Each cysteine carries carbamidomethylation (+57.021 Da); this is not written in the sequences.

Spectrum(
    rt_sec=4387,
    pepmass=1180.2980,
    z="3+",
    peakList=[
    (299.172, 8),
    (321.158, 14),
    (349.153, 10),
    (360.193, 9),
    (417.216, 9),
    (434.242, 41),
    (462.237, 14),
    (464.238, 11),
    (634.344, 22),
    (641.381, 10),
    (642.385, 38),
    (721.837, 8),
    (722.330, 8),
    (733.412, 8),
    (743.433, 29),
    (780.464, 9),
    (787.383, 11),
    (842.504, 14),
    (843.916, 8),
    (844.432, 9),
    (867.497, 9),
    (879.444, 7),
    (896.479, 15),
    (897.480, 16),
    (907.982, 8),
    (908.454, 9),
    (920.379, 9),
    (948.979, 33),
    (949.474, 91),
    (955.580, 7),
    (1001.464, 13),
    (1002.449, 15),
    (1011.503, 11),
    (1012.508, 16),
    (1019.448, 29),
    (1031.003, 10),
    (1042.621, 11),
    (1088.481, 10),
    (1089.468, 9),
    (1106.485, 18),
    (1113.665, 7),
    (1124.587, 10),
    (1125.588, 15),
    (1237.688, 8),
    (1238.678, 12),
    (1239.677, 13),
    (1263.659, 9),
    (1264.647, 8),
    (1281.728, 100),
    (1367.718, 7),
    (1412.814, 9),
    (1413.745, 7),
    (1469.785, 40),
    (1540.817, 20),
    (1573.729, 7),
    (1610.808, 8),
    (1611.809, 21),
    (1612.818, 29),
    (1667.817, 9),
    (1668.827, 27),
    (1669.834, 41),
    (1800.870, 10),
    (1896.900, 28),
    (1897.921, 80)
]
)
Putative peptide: ASFANEDGQVSPGSLLLAGAIAGMPAASLVTPADVIK (prob. 90%)
Formula: C156H256N40O51S | Error: +9.4 ppm | Explained intensity: 37% | Bonds covered: 14 of 36 | Protein match: Electrogenic aspartate/glutamate antiporter SLC25A13, mitochondrial (SLC25A13, Q9UJS0) | Taxon: Homo sapiens | Observed mass: 3537.872 Da | Order taken from the database: A1-Q9, P12-L16, L17-I21, P25-A26, P32-K37
Ion assignments: y13++ at 641.381 | y6 at 642.385 | y7 at 743.433 | y8 at 842.504 | b9 at 920.379 | y9 at 955.580 | b10 at 1019.448 | y10 at 1042.621 | b11-H2O at 1088.481 | b11-NH3 at 1089.468 | b11 at 1106.485 | y11 at 1113.665 | y13 at 1281.728 | y14 at 1412.814 | y15 at 1469.785 | y16 at 1540.817 | b16 at 1573.729 | b17-H2O at 1668.827 | b17-NH3 at 1669.834

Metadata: The origin of the sample is Homo sapiens. Sample conditions: material: kidney biopsy, formalin-fixed paraffin-embedded; clinical group: focal segmental glomerulosclerosis (children). The protease here was trypsin. Recorded with HCD fragmentation (instrument: Q Exactive HF).